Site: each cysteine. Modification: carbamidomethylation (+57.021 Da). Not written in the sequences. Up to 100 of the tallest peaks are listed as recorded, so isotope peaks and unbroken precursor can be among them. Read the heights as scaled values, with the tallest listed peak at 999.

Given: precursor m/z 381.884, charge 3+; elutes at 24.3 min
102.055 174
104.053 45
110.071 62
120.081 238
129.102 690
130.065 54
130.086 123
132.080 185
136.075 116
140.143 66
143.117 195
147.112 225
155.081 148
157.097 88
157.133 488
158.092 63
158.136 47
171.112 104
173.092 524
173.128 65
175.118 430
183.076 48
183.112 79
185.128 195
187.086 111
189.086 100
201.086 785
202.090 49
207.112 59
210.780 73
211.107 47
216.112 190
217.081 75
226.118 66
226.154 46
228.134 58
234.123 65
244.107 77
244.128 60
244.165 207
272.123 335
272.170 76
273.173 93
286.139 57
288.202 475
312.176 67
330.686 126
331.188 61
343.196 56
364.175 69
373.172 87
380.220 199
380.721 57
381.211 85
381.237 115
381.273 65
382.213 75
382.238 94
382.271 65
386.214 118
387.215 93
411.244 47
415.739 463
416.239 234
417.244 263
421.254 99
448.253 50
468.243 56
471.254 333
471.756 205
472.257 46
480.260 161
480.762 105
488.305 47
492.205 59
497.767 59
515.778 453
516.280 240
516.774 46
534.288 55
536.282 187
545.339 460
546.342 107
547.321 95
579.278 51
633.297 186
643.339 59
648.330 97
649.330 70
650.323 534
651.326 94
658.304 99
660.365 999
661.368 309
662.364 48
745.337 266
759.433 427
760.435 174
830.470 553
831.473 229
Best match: LAEAVDKELR (confidence 0.99)
Mods: none
Molecular formula: C49H86N14O17
Cleavages seen: 9 of 9
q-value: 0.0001
Protein match: Succinate-semialdehyde dehydrogenase (LOC116301406, A0A6P8IHX6)
Protein positions: 320-329
Measured neutral mass: 1142.630 Da
Order not shown by the fragments: none
What each peak is: {"175.12": "y1", "288.20": "y2", "417.24": "y3", "545.34": "y4", "273.17": "y4(2+)", "660.37": "y5", "330.69": "y5(2+)", "759.43": "y6", "380.22": "y6(2+)", "830.47": "y7", "415.74": "y7(2+)", "480.26": "y8(2+)", "515.78": "y9(2+)", "185.13": "b2", "158.09": "y1-17", "643.34": "y5-17", "471.25": "y8-18(2+)", "157.13": "a2", "143.12": "int(AV-28)", "171.11": "int(AV)", "173.09": "int(AE-28)", "183.08": "int(AE-18)", "201.09": "int(AE)", "244.13": "int(DK)", "272.12": "int(AEA)", "286.14": "int(AVD)", "343.20": "int(VDK)", "373.17": "int(DKE)", "102.06": "immonium E", "158.14": "a2 13C", "202.09": "int(AE) 13C", "331.19": "y5(2+) 13C", "380.72": "y6(2+) 13C", "416.24": "y7(2+) 13C", "471.76": "y8-18(2+) 13C", "472.26": "y8-18(2+) 13C2", "480.76": "y8(2+) 13C", "516.28": "y9(2+) 13C", "546.34": "y4 13C", "661.37": "y5 13C", "760.44": "y6 13C", "831.47": "y7 13C"}

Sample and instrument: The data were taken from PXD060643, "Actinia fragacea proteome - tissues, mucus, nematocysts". The material is from Actinia fragacea. Sample details: material: nematocysts; extract: SDT buffer protein extract, trypsin digest. Enzyme used for proteolysis: trypsin. Acquired on Q Exactive HF.